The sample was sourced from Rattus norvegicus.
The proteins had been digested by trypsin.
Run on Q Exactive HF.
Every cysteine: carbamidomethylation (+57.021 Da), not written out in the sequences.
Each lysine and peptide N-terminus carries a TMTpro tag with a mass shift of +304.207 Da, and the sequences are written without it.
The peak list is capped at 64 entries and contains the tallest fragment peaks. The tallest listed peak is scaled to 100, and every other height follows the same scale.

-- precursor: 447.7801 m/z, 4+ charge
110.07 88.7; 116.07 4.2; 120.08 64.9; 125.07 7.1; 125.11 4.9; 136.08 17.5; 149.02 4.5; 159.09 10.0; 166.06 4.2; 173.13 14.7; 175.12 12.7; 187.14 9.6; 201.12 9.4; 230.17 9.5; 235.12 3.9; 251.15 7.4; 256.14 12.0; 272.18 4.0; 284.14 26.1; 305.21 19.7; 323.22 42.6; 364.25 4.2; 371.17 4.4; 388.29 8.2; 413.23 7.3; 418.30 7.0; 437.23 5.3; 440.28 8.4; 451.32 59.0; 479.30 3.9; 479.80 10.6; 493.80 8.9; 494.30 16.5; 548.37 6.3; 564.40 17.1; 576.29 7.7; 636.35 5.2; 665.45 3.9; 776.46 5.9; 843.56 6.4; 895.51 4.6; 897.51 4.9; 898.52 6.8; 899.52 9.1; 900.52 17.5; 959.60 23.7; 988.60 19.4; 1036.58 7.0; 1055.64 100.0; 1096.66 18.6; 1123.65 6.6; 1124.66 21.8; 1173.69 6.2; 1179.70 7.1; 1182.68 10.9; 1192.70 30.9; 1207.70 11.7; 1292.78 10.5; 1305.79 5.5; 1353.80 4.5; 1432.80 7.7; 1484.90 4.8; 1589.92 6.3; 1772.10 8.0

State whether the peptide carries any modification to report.
No.

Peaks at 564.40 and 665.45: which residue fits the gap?
The match is threonine (T): gap 101.05, residue mass 101.05.

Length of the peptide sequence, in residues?
It contains 10 residues.

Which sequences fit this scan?
LSDRPLHTLK
Confidence: high, 99%

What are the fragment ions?
* 451.32 = y1
* 564.40 = y2
* 665.45 = y3
* 418.30 = b1
* 776.46 = b4
* 493.80 = b6(2+)
* 1123.65 = b7
* 110.07 = immonium H
* 305.21 = tag ion

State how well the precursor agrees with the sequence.
The mass error is -0.1 ppm, as the calculated m/z is 447.7801.

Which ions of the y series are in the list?
y1, y2 and y3.